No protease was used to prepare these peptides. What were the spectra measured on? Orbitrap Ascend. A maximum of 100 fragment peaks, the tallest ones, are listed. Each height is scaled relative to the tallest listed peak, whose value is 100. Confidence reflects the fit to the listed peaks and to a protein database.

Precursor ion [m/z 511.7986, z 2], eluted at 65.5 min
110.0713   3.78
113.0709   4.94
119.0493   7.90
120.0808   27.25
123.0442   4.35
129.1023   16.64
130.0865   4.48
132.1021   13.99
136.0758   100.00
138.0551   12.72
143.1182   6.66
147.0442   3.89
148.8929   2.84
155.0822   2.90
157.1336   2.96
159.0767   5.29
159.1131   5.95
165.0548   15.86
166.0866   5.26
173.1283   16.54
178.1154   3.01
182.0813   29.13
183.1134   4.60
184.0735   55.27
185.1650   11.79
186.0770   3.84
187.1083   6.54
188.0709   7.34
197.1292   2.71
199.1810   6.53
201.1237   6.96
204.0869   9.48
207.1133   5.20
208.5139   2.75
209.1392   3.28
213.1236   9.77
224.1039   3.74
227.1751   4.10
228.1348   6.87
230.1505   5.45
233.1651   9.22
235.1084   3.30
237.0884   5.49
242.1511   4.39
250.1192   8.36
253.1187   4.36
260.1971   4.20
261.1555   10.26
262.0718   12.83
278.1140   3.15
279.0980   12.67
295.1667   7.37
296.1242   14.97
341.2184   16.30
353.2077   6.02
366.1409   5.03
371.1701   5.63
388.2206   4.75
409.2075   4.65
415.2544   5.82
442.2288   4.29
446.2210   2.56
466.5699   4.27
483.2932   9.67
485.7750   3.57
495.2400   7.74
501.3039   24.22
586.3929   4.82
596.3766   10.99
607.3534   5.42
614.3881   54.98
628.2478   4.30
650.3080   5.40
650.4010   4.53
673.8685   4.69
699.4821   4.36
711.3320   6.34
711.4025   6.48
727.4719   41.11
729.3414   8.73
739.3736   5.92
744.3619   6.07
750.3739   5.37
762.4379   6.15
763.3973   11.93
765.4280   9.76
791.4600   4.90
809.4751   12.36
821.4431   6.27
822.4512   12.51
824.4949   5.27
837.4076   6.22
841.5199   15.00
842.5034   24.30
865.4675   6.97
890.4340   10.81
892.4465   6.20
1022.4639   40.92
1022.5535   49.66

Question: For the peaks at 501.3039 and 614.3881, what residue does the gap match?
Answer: The two peaks differ by 113.0842; this matches leucine or isoleucine (L/I), residue mass 113.0841.

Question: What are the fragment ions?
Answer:
- 136.0758: Imm-Y
- 614.3881: b_6
- 727.4719: b_7
- 182.0813: y_1
- 501.3039: b_5
- 341.2184: internal IIN
- 841.5199: b_8
- 296.1242: y_2
- 279.0980: y_2-NH3
- 596.3766: b_6-H2O
- 159.0767: b_2
- 824.4949: b_8-NH3
- 586.3929: a_6
- 388.2206: b_4
- 409.2075: y_3
- 242.1511: b_5-H2O^2+
- 699.4821: a_7
- 278.1140: y_2-H2O

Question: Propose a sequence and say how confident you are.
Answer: GTTKIIINY
Match probability: 0.99

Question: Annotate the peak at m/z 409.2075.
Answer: For m/z 409.2075, the assignment is y_3: the last 3 residues (INY), charge 1+.

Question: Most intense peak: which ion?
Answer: It is Imm-Y at m/z 136.0758: the immonium ion of tyrosine.

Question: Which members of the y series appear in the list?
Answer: y1, y2 and y3.